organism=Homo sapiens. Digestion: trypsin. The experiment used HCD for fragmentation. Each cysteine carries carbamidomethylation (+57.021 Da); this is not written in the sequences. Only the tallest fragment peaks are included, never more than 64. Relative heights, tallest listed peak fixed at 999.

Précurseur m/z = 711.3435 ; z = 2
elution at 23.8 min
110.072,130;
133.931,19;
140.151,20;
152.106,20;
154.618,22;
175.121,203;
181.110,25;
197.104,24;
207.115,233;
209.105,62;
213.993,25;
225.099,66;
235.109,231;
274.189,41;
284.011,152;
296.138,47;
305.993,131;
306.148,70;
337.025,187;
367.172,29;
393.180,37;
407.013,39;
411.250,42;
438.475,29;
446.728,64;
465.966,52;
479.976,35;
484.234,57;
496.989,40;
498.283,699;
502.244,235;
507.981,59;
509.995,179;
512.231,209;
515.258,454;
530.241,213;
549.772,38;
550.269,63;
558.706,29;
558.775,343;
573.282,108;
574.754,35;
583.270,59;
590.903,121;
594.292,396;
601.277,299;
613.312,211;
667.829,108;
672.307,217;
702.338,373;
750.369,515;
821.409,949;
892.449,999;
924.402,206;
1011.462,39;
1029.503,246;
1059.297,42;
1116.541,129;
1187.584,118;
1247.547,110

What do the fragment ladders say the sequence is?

In neutral form, the 2+ precursor at m/z 711.3435 has a mass of 1420.672 Da.

From the C-terminus, the y series, with water plus one proton (19.018) as its origin:
y1 175.121: +156.103 = R
y2 274.189: +99.068 = V
y3 411.250: +137.061 = H
y4 498.283: +87.033 = S
y5 613.312: +115.029 = D
y6 750.369: +137.057 = H
y7 821.409: +71.040 = A
y8 892.449: +71.040 = A
y9 1029.503: +137.054 = H
y10 1116.541: +87.038 = S
y11 1187.584: +71.043 = A
The whole peptide (MH+) lies 234.10 above the last y ion, matching a gap consistent with A + Y, or F + S, or H + P

The b-ion series, read from the N-terminus, with a start of 1.007 (one proton):
b2 235.109: +234.102 = a gap consistent with A + Y, or F + S, or H + P
b3 306.148: +71.039 = A
b4 393.180: +87.032 = S
b5 530.241: +137.061 = H
b6 601.277: +71.036 = A
b(n) 924.402: +323.125 = a gap consistent with H + W

Result: <gap 234.102>ASHAAHDSHVR, incomplete where a mass is shown.

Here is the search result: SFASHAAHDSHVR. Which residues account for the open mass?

The gap of 234.102 is SF, calculated 234.100.
Whole peptide: calculated 1420.660 Da, measured 1420.672.

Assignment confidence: 99%
Ion assignments: H immonium = 110.072, y1+ = 175.121, int(HA-CO) = 181.110, int(SH-CO) = 197.104, a2+ = 207.115, int(HA) = 209.105, int(SH) = 225.099, b2+ = 235.109, y2+ = 274.189, int(ASH) = 296.138, b3+ = 306.148, y6-NH3++ = 367.172, b4+ = 393.180, y3+ = 411.250, y8++ = 446.728, y4+ = 498.283, a5+ = 502.244, b5-H2O+ = 512.231, y9++ = 515.258, b5+ = 530.241, y10-H2O++ = 549.772, y10++ = 558.775, a6+ = 573.282, b11++ = 574.754, b6-H2O+ = 583.270, y11++ = 594.292, b6+ = 601.277, y5+ = 613.312, y12++ = 667.829, precursor-H2O++ = 702.338, y6+ = 750.369, y7+ = 821.409, y8+ = 892.449, b9+ = 924.402, y9+ = 1029.503, y10+ = 1116.541, y11+ = 1187.584